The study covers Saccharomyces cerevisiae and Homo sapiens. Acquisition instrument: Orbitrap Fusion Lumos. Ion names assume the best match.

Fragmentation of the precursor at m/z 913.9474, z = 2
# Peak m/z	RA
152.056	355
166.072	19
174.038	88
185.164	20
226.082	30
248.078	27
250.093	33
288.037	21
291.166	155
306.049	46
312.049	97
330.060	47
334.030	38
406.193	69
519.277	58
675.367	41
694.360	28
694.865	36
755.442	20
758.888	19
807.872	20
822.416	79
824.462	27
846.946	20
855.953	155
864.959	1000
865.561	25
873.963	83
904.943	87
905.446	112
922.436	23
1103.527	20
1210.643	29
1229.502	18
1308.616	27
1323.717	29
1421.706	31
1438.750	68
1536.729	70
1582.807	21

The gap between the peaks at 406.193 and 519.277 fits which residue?
The spacing comes out at 113.084. That corresponds to leucine or isoleucine (L/I), residue mass 113.084.

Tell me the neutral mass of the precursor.
First m/z − 1.00728, then × 2: 1825.880 Da.

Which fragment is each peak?
y_3 (291.166) | y_4 (406.193) | y_5 (519.277) | y_7 (675.367) | y_14(2+) (807.872) | b_6 (755.442) | b_7 (922.436) | b_11 (1308.616) | b_12 (1421.706) | b_13 (1536.729) | y_11-H3PO4 (1103.527) | y_13-H3PO4(2+) (694.360) | y_14-H3PO4(2+) (758.888) | b_7-H3PO4 (824.462) | b_11-H3PO4 (1210.643) | b_12-H3PO4 (1323.717) | b_13-H3PO4 (1438.750) | b_15-H3PO4 (1582.807) | a_2 (185.164) | p-H3PO4(2+) (864.959) | p-H2O(2+) (904.943) | y_13-H3PO4(2+) M+1 (694.865) | p-H2O(2+) M+1 (905.446)

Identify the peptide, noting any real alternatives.
LVEKRES[Phospho]TEGVLDGSK
Confidence: very high